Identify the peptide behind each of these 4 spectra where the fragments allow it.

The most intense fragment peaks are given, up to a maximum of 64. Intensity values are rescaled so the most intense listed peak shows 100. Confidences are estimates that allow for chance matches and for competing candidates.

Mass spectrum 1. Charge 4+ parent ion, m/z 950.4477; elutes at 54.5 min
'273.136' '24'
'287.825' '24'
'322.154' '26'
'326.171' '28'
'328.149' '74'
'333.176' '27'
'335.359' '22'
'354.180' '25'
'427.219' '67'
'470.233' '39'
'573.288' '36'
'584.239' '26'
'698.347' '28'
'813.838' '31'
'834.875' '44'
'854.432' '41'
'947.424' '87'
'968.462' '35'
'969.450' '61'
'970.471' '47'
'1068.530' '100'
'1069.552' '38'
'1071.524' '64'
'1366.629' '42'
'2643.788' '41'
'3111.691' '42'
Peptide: TPEVTC(+57.02)VVVDVSHEDPEVQFNWYVDGVEVHN(+0.98)AK
P(correct): 85%
Mods: carbamidomethylation on C6 and deamidation on N31
Interpreted peaks: y3 +N(+0.98)AK (333.18); y4 +H (470.23); y6 +EV (698.35); y8 +GV (854.43); y9 +D (969.45); y10 +V (1068.53); b3 +TPE (328.15); b4 +V (427.22); b17 2+ (947.42); internal-PEV (326.17)

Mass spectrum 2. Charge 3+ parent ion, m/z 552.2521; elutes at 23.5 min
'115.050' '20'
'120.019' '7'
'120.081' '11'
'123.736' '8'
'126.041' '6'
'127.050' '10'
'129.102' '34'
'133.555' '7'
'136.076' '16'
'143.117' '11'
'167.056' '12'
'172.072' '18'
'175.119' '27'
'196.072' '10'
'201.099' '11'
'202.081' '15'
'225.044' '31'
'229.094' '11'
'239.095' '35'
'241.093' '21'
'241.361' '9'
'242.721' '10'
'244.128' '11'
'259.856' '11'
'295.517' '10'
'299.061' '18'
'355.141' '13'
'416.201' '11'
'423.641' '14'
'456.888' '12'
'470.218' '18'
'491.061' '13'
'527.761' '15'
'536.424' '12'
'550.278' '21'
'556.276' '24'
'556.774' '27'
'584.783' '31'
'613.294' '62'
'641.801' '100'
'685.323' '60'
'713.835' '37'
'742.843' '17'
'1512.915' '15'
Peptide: GGGGGSGGGGGNYR(+14.02)GGFNR
P(correct): 85%
Mods: methylation on R14
Interpreted peaks: y1 +R (175.12); y5 (550.28); y9 2+ (527.76); y10 2+ +G (556.28); y11 2+ +G (584.78); y12 2+ +G (613.29); y13 2+ +G (641.80); y14 2+ +S (685.32); y15 2+ +G (713.84); b2 +GG (115.05); b3 +G (172.07); b4 +G (229.09); b6-H2O (355.14); a4 (201.10); internal-GGS (202.08); imm F (120.08); imm Y (136.08); y10 2+ iso1 (556.77)

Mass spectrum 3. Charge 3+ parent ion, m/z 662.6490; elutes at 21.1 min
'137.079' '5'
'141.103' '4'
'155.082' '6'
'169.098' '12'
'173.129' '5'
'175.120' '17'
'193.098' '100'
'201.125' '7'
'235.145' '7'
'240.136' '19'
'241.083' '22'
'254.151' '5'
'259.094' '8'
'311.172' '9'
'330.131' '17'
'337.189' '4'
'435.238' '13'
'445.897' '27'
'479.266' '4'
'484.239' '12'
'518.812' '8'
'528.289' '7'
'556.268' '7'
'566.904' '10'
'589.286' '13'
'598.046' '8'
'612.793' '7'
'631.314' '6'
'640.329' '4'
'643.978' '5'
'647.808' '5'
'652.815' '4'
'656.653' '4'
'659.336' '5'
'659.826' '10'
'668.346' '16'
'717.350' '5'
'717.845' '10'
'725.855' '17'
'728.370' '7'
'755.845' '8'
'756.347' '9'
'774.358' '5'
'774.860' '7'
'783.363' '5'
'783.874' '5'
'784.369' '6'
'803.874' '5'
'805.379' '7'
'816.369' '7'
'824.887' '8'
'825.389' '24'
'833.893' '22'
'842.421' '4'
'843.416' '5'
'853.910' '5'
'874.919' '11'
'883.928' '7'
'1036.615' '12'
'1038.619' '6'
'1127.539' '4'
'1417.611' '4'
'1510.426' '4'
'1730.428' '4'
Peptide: GYVTDDGQGMGR(+14.02)GSRPYR
P(correct): 20%
Also possible: GYVTDDGQGMGRGSR(+14.02)PYR (confidence 20%)
The peaks do not settle the modification site.
Interpreted peaks (top candidate): y1 +R (175.12); y3 +PY (435.24); y12 2+ (668.35); y13 2+ +D (725.86); y14 2+ +D (783.36); y15 2+ +T (833.89); y15 3+ (556.27); y16 3+ +V (589.29); b16 2+ (824.89); y11-NH3 2+ (631.31); y12-H2O 2+ (659.34); y12-NH3 2+ (659.83); y13-NH3 2+ (717.35); y14-H2O 2+ (774.36); y14-NH3 2+ (774.86); y15-NH3 2+ (825.39); y16-NH3 2+ (874.92); b16-NH3 2+ (816.37); a2 (193.10); p-H2O 3+ (656.65); internal-VT-CO (173.13); internal-VT (201.13)

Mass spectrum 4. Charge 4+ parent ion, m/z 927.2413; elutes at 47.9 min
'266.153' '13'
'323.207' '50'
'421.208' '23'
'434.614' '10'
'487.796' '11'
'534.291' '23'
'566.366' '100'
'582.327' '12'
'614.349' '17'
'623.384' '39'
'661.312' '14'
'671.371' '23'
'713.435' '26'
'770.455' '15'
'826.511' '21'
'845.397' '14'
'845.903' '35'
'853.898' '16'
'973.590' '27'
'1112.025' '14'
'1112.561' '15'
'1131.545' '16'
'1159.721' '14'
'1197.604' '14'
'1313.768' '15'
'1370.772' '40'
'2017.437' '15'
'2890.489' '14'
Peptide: (+57.02)-VDKTVAPSTC(+57.02)SKPTC(+57.02)PPPELLGGPSVFIFPPKPK
P(correct): 20%
Also possible: VDK(+57.02)TVAPSTC(+57.02)SKPTC(+57.02)PPPELLGGPSVFIFPPKPK (confidence 10%)
The peaks do not settle the modification site.
Interpreted peaks (top candidate): y5 (566.37); y6 +F (713.44); y7 +I (826.51); y8 +F (973.59); y12 (1313.77); y13 +G (1370.77); b6 (671.37); b15 2+ (845.40); b20 2+ (1112.03); b5-H2O (582.33); internal-PPK (323.21); internal-PPPE (421.21); internal-PPPEL (534.29)

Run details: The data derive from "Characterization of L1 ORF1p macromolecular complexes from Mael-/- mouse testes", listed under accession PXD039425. Sample origin: Mus musculus. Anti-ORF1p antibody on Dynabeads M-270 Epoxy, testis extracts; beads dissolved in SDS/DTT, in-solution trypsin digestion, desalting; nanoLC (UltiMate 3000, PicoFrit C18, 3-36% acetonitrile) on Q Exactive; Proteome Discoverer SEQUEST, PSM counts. Protease for the digest: trypsin. For these measurements the instrument was Q Exactive and fragmentation was done by HCD.